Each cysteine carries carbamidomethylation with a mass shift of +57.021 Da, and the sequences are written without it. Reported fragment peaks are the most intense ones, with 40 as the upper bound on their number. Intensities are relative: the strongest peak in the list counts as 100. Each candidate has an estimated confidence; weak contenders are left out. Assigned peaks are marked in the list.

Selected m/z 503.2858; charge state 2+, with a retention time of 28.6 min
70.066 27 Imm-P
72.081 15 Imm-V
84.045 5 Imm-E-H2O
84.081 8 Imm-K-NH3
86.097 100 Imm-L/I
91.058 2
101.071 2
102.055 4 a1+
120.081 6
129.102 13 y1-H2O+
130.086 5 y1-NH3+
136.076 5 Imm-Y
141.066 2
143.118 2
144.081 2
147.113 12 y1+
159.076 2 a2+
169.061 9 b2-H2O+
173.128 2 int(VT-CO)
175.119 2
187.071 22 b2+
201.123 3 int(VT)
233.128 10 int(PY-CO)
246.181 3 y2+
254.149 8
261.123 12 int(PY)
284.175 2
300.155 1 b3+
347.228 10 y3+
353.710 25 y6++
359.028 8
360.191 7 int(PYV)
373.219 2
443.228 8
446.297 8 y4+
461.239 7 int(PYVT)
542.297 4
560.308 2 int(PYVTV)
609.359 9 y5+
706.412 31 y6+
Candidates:
1. EGIPYVTVK, near certain
Molecular formula: C47H76N10O14 | Precursor mass error: +2.8 ppm | Matched intensity: 87% | Measured neutral mass: 1004.557 Da | Order not shown by the fragments: E1-G2

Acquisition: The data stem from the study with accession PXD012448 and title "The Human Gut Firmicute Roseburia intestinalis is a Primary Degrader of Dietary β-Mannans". Taxonomy: Roseburia intestinalis L1-82. Sample conditions: strain: L1-82; genome: PRJNA30005; medium: YCFA with 0.5% glucose; time: mid-exponential phase. The protein sample was treated with trypsin for digestion. Instrument: Q Exactive; fragmentation: HCD.